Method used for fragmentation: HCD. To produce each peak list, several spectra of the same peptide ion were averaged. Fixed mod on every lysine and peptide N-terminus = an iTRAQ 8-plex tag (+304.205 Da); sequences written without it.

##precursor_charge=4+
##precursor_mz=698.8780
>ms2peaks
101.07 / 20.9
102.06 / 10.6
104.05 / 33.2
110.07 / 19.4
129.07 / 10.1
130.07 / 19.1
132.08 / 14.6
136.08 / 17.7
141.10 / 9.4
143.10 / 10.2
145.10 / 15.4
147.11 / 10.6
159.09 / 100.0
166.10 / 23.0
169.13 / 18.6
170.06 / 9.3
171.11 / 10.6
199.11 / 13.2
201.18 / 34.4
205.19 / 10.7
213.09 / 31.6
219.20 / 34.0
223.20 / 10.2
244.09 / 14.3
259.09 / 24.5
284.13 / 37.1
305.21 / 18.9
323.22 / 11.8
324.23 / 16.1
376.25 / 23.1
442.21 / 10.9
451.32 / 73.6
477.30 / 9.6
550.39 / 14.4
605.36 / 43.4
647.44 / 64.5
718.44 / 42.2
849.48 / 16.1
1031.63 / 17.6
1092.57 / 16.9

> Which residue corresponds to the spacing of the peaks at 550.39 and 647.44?
Spacing 97.05 -> proline (P), residue mass 97.05.

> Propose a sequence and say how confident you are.
1. ATQLMQDVTPDAWPTWPVK | 0.99

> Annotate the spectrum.
101.07 → imm. Q
104.05 → imm. M
159.09 → imm. W
171.11 → internal TP-CO
199.11 → internal TP
213.09 → internal PD
244.09 → internal QD
284.13 → internal PDA
305.21 → cleaved tag
324.23 → y3^2
376.25 → b1
451.32 → y1
477.30 → b2
550.39 → y2
605.36 → b3
647.44 → y3
718.44 → b4
849.48 → b5
1031.63 → y6
1092.57 → b7

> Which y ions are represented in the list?
y1, y2, y3 and y6.

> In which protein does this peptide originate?
Phytase AppA (appA, P07102), residues 47 to 65.

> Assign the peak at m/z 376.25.
m/z 376.25 is due to b1, that is, the first residue (A), charge 1+.